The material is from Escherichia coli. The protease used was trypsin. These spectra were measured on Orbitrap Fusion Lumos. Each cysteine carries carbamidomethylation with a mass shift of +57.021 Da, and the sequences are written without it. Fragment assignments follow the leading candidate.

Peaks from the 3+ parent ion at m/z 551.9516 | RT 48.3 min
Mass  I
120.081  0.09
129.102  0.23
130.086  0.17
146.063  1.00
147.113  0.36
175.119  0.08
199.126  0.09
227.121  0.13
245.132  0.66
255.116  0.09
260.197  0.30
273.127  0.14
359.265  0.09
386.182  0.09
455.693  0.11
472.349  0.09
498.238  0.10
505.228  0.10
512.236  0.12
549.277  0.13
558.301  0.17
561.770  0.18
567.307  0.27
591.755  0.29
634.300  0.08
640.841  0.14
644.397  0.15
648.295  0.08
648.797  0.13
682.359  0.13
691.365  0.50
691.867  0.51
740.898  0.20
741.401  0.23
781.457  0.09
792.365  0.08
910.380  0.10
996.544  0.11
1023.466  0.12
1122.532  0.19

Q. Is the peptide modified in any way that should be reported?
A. Yes, modified as follows: acetylation on the N-terminus.

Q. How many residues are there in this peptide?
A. 14 residues.

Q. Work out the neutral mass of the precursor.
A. 1652.833 Da, calculated as (m/z − 1.00728) × 3.

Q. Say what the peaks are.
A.
* 147.113 = y1
* 260.197 = y2
* 359.265 = y3
* 472.349 = y4
* 644.397 = y6
* 781.457 = y7
* 996.544 = y9
* 567.307 = y10²⁺
* 640.841 = y11²⁺
* 691.365 = y12²⁺
* 740.898 = y13²⁺
* 273.127 = b2
* 591.755 = b10²⁺
* 648.295 = b11²⁺
* 129.102 = y1-H2O
* 130.086 = y1-NH3
* 558.301 = y10-H2O²⁺
* 682.359 = y12-H2O²⁺
* 255.116 = b2-H2O
* 146.063 = a1
* 245.132 = a2
* 386.182 = internal TFH
* 120.081 = imm. F
* 691.867 = y12²⁺ M+1
* 741.401 = y13²⁺ M+1

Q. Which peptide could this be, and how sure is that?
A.
#1 (ac)-MVTFHTNHGDIVIK	near certain

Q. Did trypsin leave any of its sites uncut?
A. Zero missed sites.

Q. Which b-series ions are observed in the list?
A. b2, b10 and b11.